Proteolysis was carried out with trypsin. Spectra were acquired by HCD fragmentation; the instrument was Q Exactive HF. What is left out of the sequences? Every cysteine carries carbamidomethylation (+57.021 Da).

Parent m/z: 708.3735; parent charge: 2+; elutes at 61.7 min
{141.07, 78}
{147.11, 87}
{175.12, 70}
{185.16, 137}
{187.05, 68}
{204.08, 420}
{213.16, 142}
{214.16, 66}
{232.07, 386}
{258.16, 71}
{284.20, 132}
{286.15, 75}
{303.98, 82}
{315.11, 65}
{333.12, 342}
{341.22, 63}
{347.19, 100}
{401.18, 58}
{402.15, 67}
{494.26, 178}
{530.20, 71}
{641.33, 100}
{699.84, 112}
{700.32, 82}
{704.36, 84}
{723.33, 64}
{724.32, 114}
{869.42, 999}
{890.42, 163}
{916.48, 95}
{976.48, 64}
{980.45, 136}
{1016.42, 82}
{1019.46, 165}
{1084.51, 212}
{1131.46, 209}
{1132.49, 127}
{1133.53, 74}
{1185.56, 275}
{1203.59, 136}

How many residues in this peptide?
The peptide is 13 residues long.

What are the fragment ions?
175.12 = y1 +R, 704.36 = y6, 890.42 = y8 +GE, 1019.46 = y9 +E, 1203.59 = y11 +AL, 213.16 = b2 +IV, 284.20 = b3 +A, 286.15 = y2-H2O, 185.16 = a2

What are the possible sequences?
IVALEGEASELER
ID confidence: high, 99%
Runners-up: none
Likely interfering peptide: CATSQPMFFAEK, charge 2, m/z 708.82; its peaks: 147.11 = y1, 232.07 = b2, 333.12 = b3, 347.19 = y3, 494.26 = y4, 641.33 = y5, 869.42 = y7, 1084.51 = y9, 1185.56 = y10